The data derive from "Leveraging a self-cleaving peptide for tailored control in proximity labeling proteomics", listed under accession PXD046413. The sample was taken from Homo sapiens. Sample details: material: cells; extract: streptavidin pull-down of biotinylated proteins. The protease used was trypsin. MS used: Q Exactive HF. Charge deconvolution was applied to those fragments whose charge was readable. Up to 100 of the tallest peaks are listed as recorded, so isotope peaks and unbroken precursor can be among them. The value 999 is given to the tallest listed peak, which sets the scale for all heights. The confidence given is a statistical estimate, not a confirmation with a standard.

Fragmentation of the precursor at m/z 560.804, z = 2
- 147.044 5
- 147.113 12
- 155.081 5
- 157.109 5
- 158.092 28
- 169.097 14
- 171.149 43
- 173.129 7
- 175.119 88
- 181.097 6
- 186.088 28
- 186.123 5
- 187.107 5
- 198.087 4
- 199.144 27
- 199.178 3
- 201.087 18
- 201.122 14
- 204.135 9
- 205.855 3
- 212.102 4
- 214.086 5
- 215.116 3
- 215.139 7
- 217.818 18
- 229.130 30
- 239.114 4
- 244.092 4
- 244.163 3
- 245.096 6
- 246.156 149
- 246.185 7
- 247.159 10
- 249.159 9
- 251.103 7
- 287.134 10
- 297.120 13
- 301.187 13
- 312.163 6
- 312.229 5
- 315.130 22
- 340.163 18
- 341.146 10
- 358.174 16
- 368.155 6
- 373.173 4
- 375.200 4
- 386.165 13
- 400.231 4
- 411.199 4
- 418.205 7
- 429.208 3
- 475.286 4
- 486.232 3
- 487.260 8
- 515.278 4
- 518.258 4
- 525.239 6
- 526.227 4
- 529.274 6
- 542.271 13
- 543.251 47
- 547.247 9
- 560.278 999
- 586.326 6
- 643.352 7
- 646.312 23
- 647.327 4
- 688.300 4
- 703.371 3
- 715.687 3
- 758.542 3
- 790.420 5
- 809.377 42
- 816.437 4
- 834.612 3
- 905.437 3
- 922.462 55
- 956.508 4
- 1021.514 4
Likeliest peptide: VVLYVENER
Est. probability: 99%
Modified residues: none
Formula: C50H81N13O16
Theoretical neutral mass: 1119.5924 Da
Share of listed intensity explained: 17%
Backbone bonds with an ion: 6 of 8
Source protein: Glucose-6-phosphate 1-dehydrogenase (G6PD, P11413)
Protein positions: 340-348
Protein's organism: Homo sapiens
Neutral mass: 1119.593 Da
Termini: one end was not made by the enzyme
Order not fixed by the main ion series: N7-E8
Fragment matches: 175.119 = y1; 418.205 = y3; 547.247 = y4; 646.312 = y5; 809.377 = y6; 922.462 = y7; 199.144 = b2; 312.229 = b3; 475.286 = b4; 157.109 = y1-H2O; 158.092 = y1-NH3; 287.134 = y2-NH3; 905.437 = y7-NH3; 171.149 = a2